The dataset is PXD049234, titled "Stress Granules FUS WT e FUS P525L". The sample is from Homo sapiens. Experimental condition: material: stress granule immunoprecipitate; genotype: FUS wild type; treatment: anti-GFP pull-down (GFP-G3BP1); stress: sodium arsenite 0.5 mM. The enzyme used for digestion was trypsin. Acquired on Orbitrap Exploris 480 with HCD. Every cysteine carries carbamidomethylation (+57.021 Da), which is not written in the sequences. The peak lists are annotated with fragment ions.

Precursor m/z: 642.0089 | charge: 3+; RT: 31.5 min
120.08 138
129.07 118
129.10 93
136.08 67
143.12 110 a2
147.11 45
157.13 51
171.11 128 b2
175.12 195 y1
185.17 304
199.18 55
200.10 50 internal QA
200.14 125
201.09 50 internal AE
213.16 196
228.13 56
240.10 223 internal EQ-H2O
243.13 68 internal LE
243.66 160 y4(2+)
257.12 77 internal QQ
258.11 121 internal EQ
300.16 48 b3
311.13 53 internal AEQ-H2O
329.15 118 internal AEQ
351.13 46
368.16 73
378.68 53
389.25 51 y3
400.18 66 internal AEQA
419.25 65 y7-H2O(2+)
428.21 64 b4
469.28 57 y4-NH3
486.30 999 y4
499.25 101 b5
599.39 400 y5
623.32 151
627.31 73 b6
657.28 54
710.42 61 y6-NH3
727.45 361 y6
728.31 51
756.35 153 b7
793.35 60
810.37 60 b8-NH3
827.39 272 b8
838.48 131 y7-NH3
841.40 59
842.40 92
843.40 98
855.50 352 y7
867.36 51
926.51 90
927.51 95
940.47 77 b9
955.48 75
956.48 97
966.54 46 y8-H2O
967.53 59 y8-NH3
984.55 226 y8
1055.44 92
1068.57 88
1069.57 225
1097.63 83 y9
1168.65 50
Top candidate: VAEQAQEALEQQLPTLR
Est. probability: 99%
Molecular formula: C82H138N24O29
Calculated monoisotopic mass: 1923.0062 Da
Precursor error: -0.7 ppm
Protein match: Rootletin (CROCC, Q5TZA2)
Species: Homo sapiens
Precursor neutral mass: 1923.005 Da